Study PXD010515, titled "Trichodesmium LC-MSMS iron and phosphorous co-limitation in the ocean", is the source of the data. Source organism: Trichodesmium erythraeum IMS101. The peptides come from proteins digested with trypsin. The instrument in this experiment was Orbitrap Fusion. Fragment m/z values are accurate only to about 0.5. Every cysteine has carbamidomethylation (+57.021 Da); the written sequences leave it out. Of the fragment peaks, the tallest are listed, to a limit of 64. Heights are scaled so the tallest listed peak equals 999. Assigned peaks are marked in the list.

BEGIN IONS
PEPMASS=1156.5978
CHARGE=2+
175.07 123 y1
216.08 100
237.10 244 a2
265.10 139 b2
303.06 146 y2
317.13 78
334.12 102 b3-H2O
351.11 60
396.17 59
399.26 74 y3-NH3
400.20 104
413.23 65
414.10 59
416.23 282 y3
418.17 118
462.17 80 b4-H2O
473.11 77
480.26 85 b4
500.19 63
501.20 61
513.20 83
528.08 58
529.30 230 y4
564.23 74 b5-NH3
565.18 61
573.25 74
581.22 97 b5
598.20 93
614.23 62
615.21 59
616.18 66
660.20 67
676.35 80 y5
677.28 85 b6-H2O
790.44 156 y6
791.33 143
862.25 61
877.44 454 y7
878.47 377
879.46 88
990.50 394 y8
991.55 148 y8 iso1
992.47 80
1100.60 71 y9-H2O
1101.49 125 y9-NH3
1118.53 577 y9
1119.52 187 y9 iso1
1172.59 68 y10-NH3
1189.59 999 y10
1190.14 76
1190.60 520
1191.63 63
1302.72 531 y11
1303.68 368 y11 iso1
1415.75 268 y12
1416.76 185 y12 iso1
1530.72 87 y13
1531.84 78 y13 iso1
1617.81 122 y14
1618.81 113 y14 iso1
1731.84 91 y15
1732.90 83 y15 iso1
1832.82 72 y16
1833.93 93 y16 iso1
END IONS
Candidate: TYSQTNSDLLAQLSNFLLQR, probability 0.99
Mods: none
Calculated monoisotopic mass: 2311.1808 Da
Mass error: +0.1 ppm
Backbone bonds with an ion: 17 of 19
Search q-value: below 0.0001
Species: Trichodesmium erythraeum
Observed mass: 2311.181 Da
Residues whose order the peaks leave open: T1-Y2, S3-Q4